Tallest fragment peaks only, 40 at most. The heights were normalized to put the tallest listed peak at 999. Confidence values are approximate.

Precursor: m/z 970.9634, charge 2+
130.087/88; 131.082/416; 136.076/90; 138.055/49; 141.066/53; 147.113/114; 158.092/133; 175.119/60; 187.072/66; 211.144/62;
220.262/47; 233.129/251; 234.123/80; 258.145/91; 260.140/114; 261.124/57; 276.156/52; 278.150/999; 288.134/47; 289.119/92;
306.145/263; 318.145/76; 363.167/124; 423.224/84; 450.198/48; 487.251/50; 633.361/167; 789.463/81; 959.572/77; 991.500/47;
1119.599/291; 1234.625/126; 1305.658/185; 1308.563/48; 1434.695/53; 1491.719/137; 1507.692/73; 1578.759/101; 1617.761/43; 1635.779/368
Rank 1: [+57.0215]-TFGSGEADC[+57.0215]GLRPLFEK
Confidence: likely, 65%
Close rivals: something else (unlikely, 35%)
Ion assignments: y1 +K (147.113) | y2 +E (276.156) | y3 +F (423.224) | y5 +PL (633.361) | y6 +R (789.463) | y8 +GL (959.572) | y9 +C[+57.0215] (1119.599) | y10 +D (1234.625) | y11 +A (1305.658) | y12 +E (1434.695) | y13 +G (1491.719) | y14 +S (1578.759) | y15 +G (1635.779) | b2 +[+57.0215]-TF (306.145) | b3 +G (363.167) | b4 +S (450.198) | b12 (1308.563) | y1-NH3 (130.087) | y2-H2O (258.145) | y15-H2O (1617.761) | b2-H2O (288.134) | a1 (131.082) | a2 (278.150) | int GE (187.072) | int PL (211.144)

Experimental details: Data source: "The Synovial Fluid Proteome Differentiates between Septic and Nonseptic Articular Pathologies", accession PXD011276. Sample source (organism): Equus caballus. Experimental condition: material: synovial fluid; health: osteoarthritis; extract: ProteoMiner low-abundance protein enrichment, on-bead tryptic digest. The proteins were cleaved with trypsin. Data acquired on Q Exactive.